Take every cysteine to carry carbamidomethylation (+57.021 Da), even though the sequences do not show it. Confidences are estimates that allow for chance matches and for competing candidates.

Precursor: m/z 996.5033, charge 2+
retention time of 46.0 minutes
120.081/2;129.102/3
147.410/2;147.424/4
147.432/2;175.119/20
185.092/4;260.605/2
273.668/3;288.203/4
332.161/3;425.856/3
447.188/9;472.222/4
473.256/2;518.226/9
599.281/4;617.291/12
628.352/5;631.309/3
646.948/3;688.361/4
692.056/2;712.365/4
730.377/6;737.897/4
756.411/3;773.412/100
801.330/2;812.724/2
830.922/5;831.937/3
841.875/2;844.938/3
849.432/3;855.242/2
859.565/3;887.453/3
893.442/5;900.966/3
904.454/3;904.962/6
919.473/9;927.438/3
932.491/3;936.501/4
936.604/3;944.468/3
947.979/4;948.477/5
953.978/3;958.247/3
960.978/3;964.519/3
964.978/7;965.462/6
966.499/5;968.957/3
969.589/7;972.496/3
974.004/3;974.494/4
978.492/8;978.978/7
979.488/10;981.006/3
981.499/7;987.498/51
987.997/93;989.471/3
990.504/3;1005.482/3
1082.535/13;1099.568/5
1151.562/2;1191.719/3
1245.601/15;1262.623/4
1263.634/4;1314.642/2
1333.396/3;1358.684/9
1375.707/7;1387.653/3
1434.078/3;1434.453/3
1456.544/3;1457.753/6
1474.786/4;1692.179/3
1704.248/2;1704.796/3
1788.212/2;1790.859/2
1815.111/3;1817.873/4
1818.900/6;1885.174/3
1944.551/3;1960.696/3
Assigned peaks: y1 175.12 | y2 288.20 | y8 936.50 | y9 1099.57 | y10 1262.62 | y11 1375.71 | y11++ 688.36 | y12 1474.79 | y12++ 737.90 | y13++ 773.41 | y14++ 830.92 | y15++ 904.45 | y16++ 947.98 | b2 185.09 | b3 332.16 | b4 447.19 | b5 518.23 | b6 617.29 | b7 730.38 | b8 893.44 | b15 1704.80 | b16 1817.87 | y6-NH3 628.35 | y7-NH3 756.41 | y8-NH3 919.47 | y9-NH3 1082.54 | y10-NH3 1245.60 | y11-NH3 1358.68 | y12-NH3 1457.75 | y15-NH3 1790.86 | b6-H2O 599.28 | b7-H2O 712.37 | precursor-H2O++ 987.50 | precursor-NH3++ 988.00 | Imm-F 120.08 | y15++ M+1 904.96 | y16++ M+1 948.48 | y10 M+1 1263.63
Assignment: PSFDAVLYYYQSGGRLR
Match probability: 0.99
Modifications: none | Monoisotopic mass: 1990.9901 Da | Precursor mass error: +1.0 ppm | Intensity explained: 68% | Bonds covered: 11 of 16

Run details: Peptides were fragmented with HCD. Sample: chemically synthesised peptides.